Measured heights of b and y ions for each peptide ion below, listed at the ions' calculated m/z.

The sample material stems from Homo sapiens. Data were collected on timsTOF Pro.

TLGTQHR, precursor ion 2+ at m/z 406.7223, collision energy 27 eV
312.178;100 "y2"
501.267;24 "b5"
541.284;27 "y4"
598.306;24 "y5"
711.390;19 "y6"

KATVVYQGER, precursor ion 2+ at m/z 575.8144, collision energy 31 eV
400.255;43 "b4"
489.242;33 "y4"
499.324;41 "b5"
652.305;90 "y5"
662.387;43 "b6"
751.373;100 "y6"
790.446;46 "b7"
850.442;41 "y7"
951.489;70 "y8"
1022.527;92 "y9"

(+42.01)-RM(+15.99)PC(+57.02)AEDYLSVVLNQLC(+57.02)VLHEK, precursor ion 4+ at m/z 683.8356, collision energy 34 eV
276.155;37 "y2"
393.202;64 "y6^2+"
413.214;60 "y3"
449.744;62 "y7^2+"
459.676;81 "b7^2+"
526.298;49 "y4"
625.367;44 "y5"
627.337;56 "y10^2+"
676.871;54 "y11^2+"
726.406;80 "y12^2+"
769.922;45 "y13^2+"
785.397;100 "y6"
826.464;63 "y14^2+"
898.482;63 "y7"
907.995;34 "y15^2+"
918.344;26 "b7"
1026.540;48 "y8"
1140.583;30 "y9"
1145.564;40 "y19^2+"
1253.667;48 "y10"
1352.735;10 "y11"
1538.836;37 "y13"

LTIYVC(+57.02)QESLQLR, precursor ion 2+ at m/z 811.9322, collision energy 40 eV
288.203;55 "y2"
529.346;38 "y4"
616.378;47 "y5"
745.420;100 "y6"
750.385;67 "b6"
873.479;43 "y7"
1033.510;32 "y8"
1132.578;38 "y9"
1295.641;50 "y10"

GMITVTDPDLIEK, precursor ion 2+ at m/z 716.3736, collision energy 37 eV
302.153;59 "b3"
403.201;58 "b4"
502.324;33 "y4"
603.317;63 "b6"
617.350;25 "y5"
714.403;94 "y6"
829.430;55 "y7"
930.478;100 "y8"
1029.546;53 "y9"
1043.508;52 "b10"
1130.594;38 "y10"

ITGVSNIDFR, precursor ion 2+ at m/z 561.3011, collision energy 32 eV
437.214;80 "y3"
550.298;62 "y4"
664.341;100 "y5"
751.373;70 "y6"
800.415;62 "b8"
850.442;65 "y7"
907.463;65 "y8"
1008.511;39 "y9"

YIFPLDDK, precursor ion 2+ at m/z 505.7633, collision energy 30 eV
262.140;77 "y2"
277.155;54 "b2"
377.167;40 "y3"
490.251;41 "y4"
587.304;97 "y5"
734.372;100 "y6"
847.456;53 "y7"

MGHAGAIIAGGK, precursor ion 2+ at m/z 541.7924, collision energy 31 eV
204.134;36 "y2"
261.156;25 "y3"
326.128;45 "b3"
332.193;100 "y4"
397.165;28 "b4"
445.277;43 "y5"
454.187;35 "b5"
525.224;32 "b6"
558.361;24 "y6"
629.398;15 "y7"
638.308;70 "b7"
686.420;90 "y8"
751.392;22 "b8"
757.457;77 "y9"
822.429;48 "b9"
879.451;30 "b10"
894.516;51 "y10"
936.472;22 "b11"
951.537;12 "y11"

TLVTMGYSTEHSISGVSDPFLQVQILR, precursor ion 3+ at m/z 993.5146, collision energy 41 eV
314.207;100 "b3"
401.287;55 "y3"
415.255;85 "b4"
557.343;65 "y9^2+"
628.414;48 "y5"
658.372;80 "y11^2+"
756.473;37 "y6"
782.869;80 "b15^2+"
832.403;87 "b16^2+"
853.412;37 "b8"
869.557;21 "y7"
933.433;50 "b18^2+"
1016.625;38 "y8"
1055.494;56 "b20^2+"
1107.082;56 "y20^2+"
1113.678;11 "y9"
1217.124;35 "y22^2+"
1228.705;16 "y10"
1315.737;45 "y11"
1333.168;66 "y24^2+"
1382.702;51 "y25^2+"
1663.800;6 "b16"

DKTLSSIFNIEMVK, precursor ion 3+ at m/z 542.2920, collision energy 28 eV
377.222;48 "y3"
458.261;46 "b4"
506.264;100 "y4"
619.348;56 "y5"
632.325;52 "b6"
733.391;54 "y6"
745.409;90 "b7"
880.460;56 "y7"
1006.520;62 "b9"
1080.576;75 "y9"